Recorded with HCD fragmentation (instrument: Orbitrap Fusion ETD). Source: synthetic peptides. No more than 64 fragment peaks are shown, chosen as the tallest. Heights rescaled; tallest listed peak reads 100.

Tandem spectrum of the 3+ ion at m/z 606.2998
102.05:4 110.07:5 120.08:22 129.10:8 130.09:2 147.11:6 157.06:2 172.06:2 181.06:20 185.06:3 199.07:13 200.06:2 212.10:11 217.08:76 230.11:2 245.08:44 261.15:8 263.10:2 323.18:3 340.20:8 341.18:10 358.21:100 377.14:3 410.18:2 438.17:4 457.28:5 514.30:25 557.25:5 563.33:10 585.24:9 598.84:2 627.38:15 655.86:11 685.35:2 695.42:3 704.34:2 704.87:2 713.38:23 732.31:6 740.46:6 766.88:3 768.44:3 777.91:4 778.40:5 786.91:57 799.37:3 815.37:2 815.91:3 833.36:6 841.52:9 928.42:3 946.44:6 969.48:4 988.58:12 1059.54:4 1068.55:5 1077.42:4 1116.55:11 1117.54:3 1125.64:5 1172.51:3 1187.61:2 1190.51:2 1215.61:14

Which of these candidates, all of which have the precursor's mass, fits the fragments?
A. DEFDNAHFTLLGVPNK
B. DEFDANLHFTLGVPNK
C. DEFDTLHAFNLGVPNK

The answer is A. Matches among the b and y ions: 18 for A, 13 for B and 11 for C.

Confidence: high
Peak annotations:
102.05,E immonium
110.07,H immonium
120.08,F immonium
129.10,y1-H2O
130.09,y1-NH3
147.11,y1
212.10,int(PN)
217.08,a2
245.08,b2
261.15,y2
263.10,int(FD)
340.20,y3-H2O
341.18,y3-NH3
358.21,y3
377.14,int(FDN)
438.17,int(DNAH)
457.28,y4
514.30,y5
563.33,y10 2+
598.84,y11 2+
627.38,y6
655.86,y12 2+
704.87,y13-NH3 2+
713.38,y13 2+
740.46,y7
777.91,y14-H2O 2+
778.40,y14-NH3 2+
786.91,y14 2+
841.52,y8
988.58,y9
1077.42,b9
1125.64,y10
1172.51,b10-H2O
1190.51,b10